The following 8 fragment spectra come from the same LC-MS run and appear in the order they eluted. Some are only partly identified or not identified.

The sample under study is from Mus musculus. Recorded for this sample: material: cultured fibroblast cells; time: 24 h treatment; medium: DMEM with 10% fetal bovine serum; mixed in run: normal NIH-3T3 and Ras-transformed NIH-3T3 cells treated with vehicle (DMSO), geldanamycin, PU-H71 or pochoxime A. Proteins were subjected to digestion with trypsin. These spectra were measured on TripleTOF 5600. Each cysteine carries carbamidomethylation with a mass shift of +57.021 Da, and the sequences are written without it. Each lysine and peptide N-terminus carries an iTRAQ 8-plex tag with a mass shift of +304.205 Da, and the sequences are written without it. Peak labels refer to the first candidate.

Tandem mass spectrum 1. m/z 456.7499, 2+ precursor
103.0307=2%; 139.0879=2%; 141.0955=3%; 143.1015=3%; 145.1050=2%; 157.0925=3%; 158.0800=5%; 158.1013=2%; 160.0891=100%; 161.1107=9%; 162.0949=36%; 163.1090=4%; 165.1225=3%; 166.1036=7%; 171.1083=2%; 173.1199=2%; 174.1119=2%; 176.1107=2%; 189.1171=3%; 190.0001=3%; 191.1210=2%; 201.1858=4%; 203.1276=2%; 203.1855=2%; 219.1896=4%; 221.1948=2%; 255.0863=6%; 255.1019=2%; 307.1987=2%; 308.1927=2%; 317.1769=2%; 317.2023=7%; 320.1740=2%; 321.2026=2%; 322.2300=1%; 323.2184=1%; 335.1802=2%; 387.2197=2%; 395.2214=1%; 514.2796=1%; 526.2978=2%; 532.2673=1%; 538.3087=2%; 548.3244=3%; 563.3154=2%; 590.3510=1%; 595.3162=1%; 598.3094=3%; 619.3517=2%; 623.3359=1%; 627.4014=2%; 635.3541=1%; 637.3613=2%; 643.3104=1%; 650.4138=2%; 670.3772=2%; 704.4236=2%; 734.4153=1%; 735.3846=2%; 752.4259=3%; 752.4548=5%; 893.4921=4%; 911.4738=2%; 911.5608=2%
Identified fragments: nothing assigned
Hits: no confident match

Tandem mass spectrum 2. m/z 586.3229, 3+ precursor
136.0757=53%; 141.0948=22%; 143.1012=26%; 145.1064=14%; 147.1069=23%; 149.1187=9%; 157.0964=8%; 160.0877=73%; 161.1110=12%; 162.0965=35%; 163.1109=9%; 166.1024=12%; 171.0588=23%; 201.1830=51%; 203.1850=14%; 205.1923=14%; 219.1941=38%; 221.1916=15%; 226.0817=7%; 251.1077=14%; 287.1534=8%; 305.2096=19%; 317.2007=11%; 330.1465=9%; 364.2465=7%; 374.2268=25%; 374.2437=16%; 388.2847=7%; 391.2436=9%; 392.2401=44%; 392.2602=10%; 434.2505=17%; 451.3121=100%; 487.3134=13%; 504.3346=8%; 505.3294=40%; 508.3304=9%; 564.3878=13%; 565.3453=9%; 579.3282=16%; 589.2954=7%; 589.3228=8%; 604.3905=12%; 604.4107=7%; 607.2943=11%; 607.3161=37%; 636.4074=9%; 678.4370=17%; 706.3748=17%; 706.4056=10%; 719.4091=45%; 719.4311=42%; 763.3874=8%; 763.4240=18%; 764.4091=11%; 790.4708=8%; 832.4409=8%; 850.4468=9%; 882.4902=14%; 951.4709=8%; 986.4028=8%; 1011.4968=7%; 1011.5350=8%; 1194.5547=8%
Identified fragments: nothing assigned
Hits: unknown

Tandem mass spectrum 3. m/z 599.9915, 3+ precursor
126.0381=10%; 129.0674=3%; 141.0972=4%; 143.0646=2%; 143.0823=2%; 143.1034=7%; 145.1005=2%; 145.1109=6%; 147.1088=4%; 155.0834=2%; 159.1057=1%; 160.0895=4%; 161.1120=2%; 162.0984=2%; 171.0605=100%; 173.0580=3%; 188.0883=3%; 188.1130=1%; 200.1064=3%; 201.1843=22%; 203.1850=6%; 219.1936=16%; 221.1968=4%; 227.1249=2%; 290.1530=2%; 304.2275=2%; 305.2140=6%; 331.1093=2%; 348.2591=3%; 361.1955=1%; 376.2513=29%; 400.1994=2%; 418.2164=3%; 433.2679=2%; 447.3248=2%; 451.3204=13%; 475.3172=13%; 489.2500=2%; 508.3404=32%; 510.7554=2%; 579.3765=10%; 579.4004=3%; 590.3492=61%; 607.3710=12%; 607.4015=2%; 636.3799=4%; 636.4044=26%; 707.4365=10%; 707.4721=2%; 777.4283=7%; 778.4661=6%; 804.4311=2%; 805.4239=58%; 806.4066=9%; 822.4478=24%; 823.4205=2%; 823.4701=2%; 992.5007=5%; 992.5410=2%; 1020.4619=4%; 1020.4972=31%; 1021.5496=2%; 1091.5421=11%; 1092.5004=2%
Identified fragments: nothing assigned
Hits: no confident match

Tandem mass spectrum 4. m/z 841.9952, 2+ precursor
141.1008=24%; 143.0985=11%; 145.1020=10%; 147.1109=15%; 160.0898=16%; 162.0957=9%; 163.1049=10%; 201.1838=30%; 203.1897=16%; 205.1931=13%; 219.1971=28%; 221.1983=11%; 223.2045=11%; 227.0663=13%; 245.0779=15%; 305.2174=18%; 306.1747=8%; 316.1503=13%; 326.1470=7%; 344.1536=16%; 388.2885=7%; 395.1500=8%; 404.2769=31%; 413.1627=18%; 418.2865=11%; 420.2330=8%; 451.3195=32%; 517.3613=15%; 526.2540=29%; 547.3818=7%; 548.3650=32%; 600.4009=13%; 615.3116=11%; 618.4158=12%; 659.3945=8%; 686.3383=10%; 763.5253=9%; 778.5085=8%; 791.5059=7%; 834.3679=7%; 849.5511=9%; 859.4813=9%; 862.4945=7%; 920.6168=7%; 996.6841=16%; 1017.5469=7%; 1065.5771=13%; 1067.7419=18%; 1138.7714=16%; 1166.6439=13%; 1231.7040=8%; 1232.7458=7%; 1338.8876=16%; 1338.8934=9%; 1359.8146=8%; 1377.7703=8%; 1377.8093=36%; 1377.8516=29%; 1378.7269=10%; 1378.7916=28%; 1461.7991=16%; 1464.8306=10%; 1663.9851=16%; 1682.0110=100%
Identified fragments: 451.3195 y1, 548.3650 y2, 404.2769 b1, 517.3613 b2, 1166.6439 y7, 600.4009 b3-18, 1065.5771 y6, 618.4158 b3, 659.3945 y3-18, 862.4945 y5-17
Hits: {"VITWTTEPK": "65%", "other": "35%"}

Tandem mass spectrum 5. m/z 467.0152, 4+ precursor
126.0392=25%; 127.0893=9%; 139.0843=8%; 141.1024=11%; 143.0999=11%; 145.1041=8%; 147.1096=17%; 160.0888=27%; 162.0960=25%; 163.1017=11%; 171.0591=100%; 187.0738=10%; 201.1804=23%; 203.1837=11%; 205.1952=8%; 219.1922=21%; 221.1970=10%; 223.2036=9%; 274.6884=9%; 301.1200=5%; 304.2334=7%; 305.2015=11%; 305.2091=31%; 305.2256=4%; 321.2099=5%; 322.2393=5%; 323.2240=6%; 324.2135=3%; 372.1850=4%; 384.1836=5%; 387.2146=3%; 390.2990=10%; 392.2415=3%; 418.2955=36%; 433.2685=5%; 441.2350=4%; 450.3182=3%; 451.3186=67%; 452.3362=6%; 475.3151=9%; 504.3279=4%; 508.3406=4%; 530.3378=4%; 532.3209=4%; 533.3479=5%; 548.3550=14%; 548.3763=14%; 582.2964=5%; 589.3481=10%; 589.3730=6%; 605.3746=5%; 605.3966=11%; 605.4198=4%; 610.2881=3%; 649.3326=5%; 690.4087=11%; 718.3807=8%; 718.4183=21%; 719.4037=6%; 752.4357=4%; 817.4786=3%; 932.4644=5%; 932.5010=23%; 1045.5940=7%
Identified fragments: nothing assigned
Hits: unidentified

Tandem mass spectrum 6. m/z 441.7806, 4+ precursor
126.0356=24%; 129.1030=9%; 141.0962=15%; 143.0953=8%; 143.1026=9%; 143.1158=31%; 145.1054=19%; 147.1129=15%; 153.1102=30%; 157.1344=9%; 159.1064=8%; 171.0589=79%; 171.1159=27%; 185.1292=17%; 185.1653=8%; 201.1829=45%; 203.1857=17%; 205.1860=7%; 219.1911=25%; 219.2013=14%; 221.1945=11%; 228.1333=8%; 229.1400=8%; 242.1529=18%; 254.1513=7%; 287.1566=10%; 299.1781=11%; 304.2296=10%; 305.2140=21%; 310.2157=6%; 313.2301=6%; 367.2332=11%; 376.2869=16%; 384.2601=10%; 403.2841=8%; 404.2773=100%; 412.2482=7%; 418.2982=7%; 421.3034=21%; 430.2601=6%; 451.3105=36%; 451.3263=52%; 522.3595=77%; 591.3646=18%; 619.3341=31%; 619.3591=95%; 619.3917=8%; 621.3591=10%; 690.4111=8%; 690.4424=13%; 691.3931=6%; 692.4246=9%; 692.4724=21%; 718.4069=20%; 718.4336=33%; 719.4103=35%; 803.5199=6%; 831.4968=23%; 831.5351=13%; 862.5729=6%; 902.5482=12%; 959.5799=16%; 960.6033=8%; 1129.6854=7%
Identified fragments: 451.3263 y1, 692.4724 y3, 959.5799 b6, 376.2869 a1, 403.2841 y4^2
Hits: {"VGLQAWLLQK": "40%", "LQQLATLIQK": "10%", "other": "50%"}
Another sequence also explains some of the peaks.

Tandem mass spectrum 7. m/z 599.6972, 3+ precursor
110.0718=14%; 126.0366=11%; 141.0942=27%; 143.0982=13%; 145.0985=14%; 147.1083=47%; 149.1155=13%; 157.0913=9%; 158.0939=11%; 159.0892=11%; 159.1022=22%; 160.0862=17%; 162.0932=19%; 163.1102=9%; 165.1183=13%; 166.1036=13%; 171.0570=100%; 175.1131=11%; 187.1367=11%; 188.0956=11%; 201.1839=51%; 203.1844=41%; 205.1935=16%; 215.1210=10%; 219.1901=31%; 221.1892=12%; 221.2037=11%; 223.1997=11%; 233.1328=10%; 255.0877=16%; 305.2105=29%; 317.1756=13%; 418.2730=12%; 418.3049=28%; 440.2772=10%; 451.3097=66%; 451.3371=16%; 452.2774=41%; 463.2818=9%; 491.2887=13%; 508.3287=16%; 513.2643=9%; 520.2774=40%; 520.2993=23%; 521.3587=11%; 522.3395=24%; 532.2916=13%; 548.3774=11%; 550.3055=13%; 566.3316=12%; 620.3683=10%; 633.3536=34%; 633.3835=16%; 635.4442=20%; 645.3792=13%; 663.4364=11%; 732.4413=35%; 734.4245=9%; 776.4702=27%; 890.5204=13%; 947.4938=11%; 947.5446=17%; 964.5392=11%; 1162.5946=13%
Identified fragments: nothing assigned
Hits: unassigned

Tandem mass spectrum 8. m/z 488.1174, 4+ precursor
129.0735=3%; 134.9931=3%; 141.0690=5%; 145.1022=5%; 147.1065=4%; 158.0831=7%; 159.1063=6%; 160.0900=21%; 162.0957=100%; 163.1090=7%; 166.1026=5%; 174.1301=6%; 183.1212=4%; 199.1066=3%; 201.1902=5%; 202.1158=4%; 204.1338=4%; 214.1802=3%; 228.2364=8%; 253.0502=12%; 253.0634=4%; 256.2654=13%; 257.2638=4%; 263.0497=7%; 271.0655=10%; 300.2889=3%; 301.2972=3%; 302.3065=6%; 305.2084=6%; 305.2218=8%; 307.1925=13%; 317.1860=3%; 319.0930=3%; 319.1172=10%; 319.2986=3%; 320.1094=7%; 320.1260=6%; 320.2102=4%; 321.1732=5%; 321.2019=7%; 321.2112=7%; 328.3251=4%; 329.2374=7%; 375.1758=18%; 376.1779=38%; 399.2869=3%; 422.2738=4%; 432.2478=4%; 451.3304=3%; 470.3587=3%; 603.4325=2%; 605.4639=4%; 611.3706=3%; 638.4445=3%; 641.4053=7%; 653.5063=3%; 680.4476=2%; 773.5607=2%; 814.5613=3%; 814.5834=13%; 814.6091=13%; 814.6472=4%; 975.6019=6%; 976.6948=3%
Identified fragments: nothing assigned
Hits: not identified